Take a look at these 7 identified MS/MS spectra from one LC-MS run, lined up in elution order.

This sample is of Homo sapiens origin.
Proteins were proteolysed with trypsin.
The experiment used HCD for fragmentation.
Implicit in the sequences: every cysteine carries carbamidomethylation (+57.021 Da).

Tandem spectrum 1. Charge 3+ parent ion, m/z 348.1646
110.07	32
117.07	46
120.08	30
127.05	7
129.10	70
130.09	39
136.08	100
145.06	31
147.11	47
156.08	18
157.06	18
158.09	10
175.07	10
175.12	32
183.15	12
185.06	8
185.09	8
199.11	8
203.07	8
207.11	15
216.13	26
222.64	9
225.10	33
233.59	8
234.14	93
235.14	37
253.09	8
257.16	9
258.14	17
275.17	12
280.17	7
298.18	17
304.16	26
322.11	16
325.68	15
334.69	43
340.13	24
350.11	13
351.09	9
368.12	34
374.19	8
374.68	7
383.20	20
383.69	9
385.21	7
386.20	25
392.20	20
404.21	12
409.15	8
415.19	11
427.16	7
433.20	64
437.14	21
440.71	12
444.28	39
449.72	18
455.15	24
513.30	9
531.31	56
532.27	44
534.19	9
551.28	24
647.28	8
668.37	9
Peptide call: GSDN[Deamidated]HSPISK
Reliability: confident, 99%
Modifications: deamidation on N4; Chemical formula: C42H67N13O18; Mass error: -0.7 ppm; Bonds covered: 7 of 9; From protein: Contactin-1 (CNTN1, Q12860); Protein positions: 627-636
Fragment matches:
110.07 → immonium H
117.07 → a(2)
127.05 → b(2)-H2O
129.10 → y(1)-H2O
130.09 → y(1)-NH3
145.06 → b(2)
147.11 → y(1)
175.07 → SD-CO internal
185.06 → SD-H2O internal
185.09 → SP internal
203.07 → SD internal
216.13 → y(2)-H2O
222.64 → y(4)++
225.10 → HS internal
234.14 → y(2)
253.09 → N[Deamidated]H internal
280.17 → SPI-H2O internal
298.18 → SPI internal
322.11 → N[Deamidated]HS-H2O internal
325.68 → y(6)-H2O++
334.69 → y(6)++
340.13 → N[Deamidated]HS internal
368.12 → DN[Deamidated]H internal
383.20 → y(7)-H2O++
383.69 → y(7)-NH3++
385.21 → SPIS internal
392.20 → y(7)++
440.71 → y(8)-H2O++
444.28 → y(4)
449.72 → y(8)++
455.15 → SDN[Deamidated]H internal
513.30 → y(5)-H2O
531.31 → y(5)
668.37 → y(6)

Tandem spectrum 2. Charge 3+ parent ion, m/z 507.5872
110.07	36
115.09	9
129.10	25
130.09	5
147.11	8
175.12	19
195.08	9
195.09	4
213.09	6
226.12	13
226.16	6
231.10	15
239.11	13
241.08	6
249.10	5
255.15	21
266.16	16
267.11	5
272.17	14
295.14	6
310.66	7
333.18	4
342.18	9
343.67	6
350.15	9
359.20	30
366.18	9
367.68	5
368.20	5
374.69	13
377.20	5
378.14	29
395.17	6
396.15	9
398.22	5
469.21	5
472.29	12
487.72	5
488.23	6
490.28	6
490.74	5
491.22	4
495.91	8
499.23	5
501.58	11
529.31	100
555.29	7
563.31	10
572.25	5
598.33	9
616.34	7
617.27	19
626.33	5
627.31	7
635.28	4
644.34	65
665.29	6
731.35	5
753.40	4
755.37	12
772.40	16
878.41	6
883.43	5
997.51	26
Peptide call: EEHKPQQN[Deamidated]GISPR
Reliability: confident, 99%
Modifications: deamidation on N8; Chemical formula: C63H101N21O23; Mass error: +1.2 ppm; Bonds covered: 9 of 12; From protein: Ubiquitin carboxyl-terminal hydrolase 13 (USP13, Q92995); Protein positions: 415-427
Fragment matches:
110.07 → immonium H
175.12 → y(1)
226.12 → PQ internal
226.16 → KP internal
231.10 → a(2)
239.11 → EH-CO internal
241.08 → b(2)-H2O
249.10 → EH-H2O internal
255.15 → y(2)-NH3
266.16 → HK internal
267.11 → EH internal
272.17 → y(2)
342.18 → y(3)-NH3
359.20 → y(3)
366.18 → b(6)-H2O++
378.14 → b(3)-H2O
396.15 → b(3)
469.21 → PQQN[Deamidated] internal
472.29 → y(4)
487.72 → b(8)-H2O++
488.23 → b(8)-H2O++ isotope
490.74 → y(9)-NH3++
501.58 → prec-H2O+++
529.31 → y(5)
563.31 → y(10)++
626.33 → y(6)-H2O
627.31 → y(6)-NH3
644.34 → y(6)
731.35 → b(6)-H2O
755.37 → y(7)-NH3
772.40 → y(7)
883.43 → y(8)-NH3
997.51 → y(9)

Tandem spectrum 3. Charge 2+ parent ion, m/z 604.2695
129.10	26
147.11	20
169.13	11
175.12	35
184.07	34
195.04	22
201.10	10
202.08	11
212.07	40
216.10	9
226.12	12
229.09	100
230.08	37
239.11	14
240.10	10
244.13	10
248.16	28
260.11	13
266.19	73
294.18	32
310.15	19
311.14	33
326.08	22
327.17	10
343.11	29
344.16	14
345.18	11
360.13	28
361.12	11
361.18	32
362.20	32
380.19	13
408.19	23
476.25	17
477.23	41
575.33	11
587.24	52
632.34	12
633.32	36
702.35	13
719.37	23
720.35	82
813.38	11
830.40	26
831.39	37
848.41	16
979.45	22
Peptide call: NNMQSGVN[Deamidated]NTK
Reliability: fairly confident, 95%
Modifications: deamidation on N8; Chemical formula: C46H78N16O20S; Mass error: -4.5 ppm; Bonds covered: 8 of 10; From protein: NADH dehydrogenase [ubiquinone] iron-sulfur protein 4, mitochondrial (NDUFS4, O43181); Protein positions: 85-95
Fragment matches:
129.10 → y(1)-H2O
147.11 → y(1)
201.10 → a(2)
202.08 → N[Deamidated]N-CO internal
212.07 → b(2)-NH3
216.10 → QS internal
226.12 → SGV-H2O internal
229.09 → b(2)
230.08 → N[Deamidated]N internal
244.13 → SGV internal
248.16 → y(2)
260.11 → MQ internal
343.11 → b(3)-NH3
345.18 → y(3)-NH3
360.13 → b(3)
362.20 → y(3)
477.23 → y(4)
633.32 → y(6)
702.35 → y(7)-H2O
720.35 → y(7)
830.40 → y(8)-H2O
831.39 → y(8)-NH3
848.41 → y(8)
979.45 → y(9)

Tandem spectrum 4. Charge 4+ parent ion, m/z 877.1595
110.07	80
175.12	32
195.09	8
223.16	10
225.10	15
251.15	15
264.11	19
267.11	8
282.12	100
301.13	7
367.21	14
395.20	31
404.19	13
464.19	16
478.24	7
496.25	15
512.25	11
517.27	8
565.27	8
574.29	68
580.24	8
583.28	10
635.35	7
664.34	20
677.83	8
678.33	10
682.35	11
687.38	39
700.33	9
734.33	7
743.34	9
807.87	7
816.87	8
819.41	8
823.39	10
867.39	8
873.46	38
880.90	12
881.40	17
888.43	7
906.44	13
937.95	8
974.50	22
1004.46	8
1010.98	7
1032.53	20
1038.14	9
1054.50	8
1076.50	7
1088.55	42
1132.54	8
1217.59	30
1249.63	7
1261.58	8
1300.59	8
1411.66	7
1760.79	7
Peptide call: SGHLTSVHSPEEHSFIN[Deamidated]SFGHENTWIGLNDR
Reliability: confident, 99%
Modifications: deamidation on N17; Chemical formula: C153H221N45O51; Mass error: +0.2 ppm; Bonds covered: 25 of 30; From protein: Neurocan core protein (NCAN, O14594); Protein positions: 1120-1150
Fragment matches:
110.07 → immonium H
175.12 → y(1)
195.09 → GH internal
223.16 → HL-CO internal
225.10 → HS internal
251.15 → HL internal
264.11 → b(3)-H2O
267.11 → EH internal
282.12 → b(3)
367.21 → a(4)
395.20 → b(4)
404.19 → y(3)
478.24 → b(5)-H2O
496.25 → b(5)
517.27 → y(4)
565.27 → b(6)-H2O
574.29 → y(5)
580.24 → PEEHS internal
583.28 → b(6)
664.34 → b(7)-H2O
677.83 → y(11)++
678.33 → y(11)++ isotope
682.35 → b(7)
687.38 → y(6)
734.33 → b(14)-H2O++
743.34 → b(14)++
807.87 → b(15)-H2O++
816.87 → b(15)++
819.41 → b(8)
823.39 → y(14)++
867.39 → y(22)+++
873.46 → y(7)
880.90 → y(15)++
881.40 → y(15)++ isotope
888.43 → b(9)-H2O
906.44 → b(9)
974.50 → y(8)
1010.98 → y(17)++
1054.50 → y(18)++
1076.50 → b(20)++
1088.55 → y(9)
1132.54 → b(11)
1217.59 → y(10)
1261.58 → b(12)
1300.59 → y(22)++
1411.66 → y(12)
1760.79 → y(15)

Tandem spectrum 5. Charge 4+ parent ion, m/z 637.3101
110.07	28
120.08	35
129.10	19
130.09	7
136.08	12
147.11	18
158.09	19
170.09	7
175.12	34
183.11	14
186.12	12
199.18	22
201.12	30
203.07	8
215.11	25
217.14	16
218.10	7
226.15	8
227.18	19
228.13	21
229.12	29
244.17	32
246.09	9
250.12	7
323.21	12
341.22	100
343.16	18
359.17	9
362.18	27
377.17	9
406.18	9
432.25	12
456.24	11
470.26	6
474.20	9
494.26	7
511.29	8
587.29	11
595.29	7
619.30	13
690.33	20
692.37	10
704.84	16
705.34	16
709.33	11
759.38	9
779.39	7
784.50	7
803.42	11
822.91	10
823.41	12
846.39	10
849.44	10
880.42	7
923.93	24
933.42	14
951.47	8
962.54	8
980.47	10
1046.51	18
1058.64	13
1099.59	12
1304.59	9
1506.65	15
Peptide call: LDLNMLSDSENSQHLELHEPPK
Reliability: confident, 99%
Modifications: none; Chemical formula: C108H172N30O39S; Mass error: -0.2 ppm; Bonds covered: 14 of 21; From protein: Protein piccolo (PCLO, Q9Y6V0); Protein positions: 4588-4609
Fragment matches:
110.07 → immonium H
129.10 → y(1)-H2O
130.09 → y(1)-NH3
147.11 → y(1)
201.12 → a(2)
226.15 → y(2)-H2O
229.12 → b(2)
244.17 → y(2)
323.21 → y(3)-H2O
341.22 → y(3)
343.16 → DLN internal
359.17 → LNM internal
456.24 → b(4)
470.26 → y(4)
474.20 → DLNM internal
587.29 → b(5)
779.39 → y(13)++
822.91 → y(14)++
823.41 → y(14)++ isotope
849.44 → y(7)
880.42 → y(15)++
923.93 → y(16)++
962.54 → y(8)
980.47 → y(17)++
1099.59 → y(9)

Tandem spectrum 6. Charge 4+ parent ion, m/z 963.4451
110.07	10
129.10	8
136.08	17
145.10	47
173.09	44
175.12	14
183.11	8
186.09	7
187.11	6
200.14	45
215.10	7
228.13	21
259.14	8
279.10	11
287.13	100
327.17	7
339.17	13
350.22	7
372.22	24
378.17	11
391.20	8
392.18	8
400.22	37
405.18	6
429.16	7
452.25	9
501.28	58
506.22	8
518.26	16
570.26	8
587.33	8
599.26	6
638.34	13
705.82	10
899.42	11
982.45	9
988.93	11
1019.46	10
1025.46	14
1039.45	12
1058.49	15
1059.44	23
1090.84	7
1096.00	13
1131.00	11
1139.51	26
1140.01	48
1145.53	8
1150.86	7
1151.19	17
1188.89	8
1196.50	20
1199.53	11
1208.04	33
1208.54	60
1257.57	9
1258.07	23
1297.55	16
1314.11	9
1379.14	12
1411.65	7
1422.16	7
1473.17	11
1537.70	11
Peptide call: TANLYDVETSELVHSLTGHDQELTHCCTHPTQR selected as M+1
Reliability: fairly confident, 90%
Modifications: only the fixed ones; Chemical formula: C160H249N49O58S2; Bonds covered: 19 of 32; From protein: WD repeat-containing protein 37 (WDR37, Q9Y2I8); Protein positions: 304-336
Fragment matches:
110.07 → immonium H
136.08 → immonium Y
145.10 → a(2)
173.09 → b(2)
175.12 → y(1)
186.09 → AN internal
187.11 → DV-CO internal
200.14 → NL-CO internal
215.10 → DV internal
228.13 → NL internal
259.14 → a(3)
279.10 → YD internal
287.13 → b(3)
327.17 → PTQ internal
372.22 → a(4)
378.17 → YDV internal
391.20 → NLY internal
392.18 → LYD internal
400.22 → b(4)
501.28 → y(4)
506.22 → NLYD internal
638.34 → y(5)
705.82 → y(11)++
899.42 → y(7)
988.93 → y(16)++
1039.45 → y(17)++
1059.44 → y(8)
1096.00 → y(18)++
1131.00 → y(19)-NH3++
1139.51 → y(19)++
1140.01 → y(19)++ isotope
1196.50 → y(9)
1199.53 → y(20)-NH3++
1208.04 → y(20)++
1208.54 → y(20)++ isotope
1257.57 → y(21)++
1258.07 → y(21)++ isotope
1297.55 → y(10)
1314.11 → y(22)++
1422.16 → y(24)++

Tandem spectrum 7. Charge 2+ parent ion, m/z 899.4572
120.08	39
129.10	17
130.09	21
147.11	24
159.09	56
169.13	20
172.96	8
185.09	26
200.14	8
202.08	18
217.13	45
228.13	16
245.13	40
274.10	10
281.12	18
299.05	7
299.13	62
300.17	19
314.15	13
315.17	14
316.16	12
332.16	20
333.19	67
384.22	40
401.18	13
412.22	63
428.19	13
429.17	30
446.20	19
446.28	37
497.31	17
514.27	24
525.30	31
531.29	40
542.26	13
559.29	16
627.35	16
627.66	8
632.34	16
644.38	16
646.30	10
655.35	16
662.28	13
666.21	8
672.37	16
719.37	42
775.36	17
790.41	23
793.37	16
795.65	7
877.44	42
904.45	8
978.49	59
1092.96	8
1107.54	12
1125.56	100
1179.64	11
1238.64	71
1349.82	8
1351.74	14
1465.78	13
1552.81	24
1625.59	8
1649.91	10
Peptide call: FPSNLLFTSASGELWK selected as M+1
Reliability: fairly confident, 90%
Modifications: none; Chemical formula: C85H125N19O24; Bonds covered: 13 of 15; From protein: Cytosolic arginine sensor for mTORC1 subunit 2 (CASTOR2, A6NHX0); Protein positions: 250-265
Fragment matches:
120.08 → immonium F
129.10 → y(1)-H2O
130.09 → y(1)-NH3
147.11 → y(1)
159.09 → immonium W
185.09 → PS internal
200.14 → NL-CO internal
202.08 → SN internal
217.13 → a(2)
228.13 → NL internal
245.13 → b(2)
274.10 → SGE internal
281.12 → PSN-H2O internal
299.13 → PSN internal
300.17 → LW internal
314.15 → b(3)-H2O
315.17 → SNL internal
316.16 → y(2)-NH3
332.16 → b(3)
333.19 → y(2)
412.22 → PSNL internal
428.19 → b(4)-H2O
429.17 → b(4)-NH3
446.20 → b(4)
446.28 → y(3)
525.30 → PSNLL internal
531.29 → a(5)
542.26 → b(5)-NH3
559.29 → b(5)
632.34 → y(5)
644.38 → a(6)
655.35 → b(6)-NH3
672.37 → b(6)
719.37 → y(6)
790.41 → y(7)
877.44 → y(8)
978.49 → y(9)
1107.54 → y(10)-H2O
1125.56 → y(10)
1238.64 → y(11)
1351.74 → y(12)
1465.78 → y(13)
1552.81 → y(14)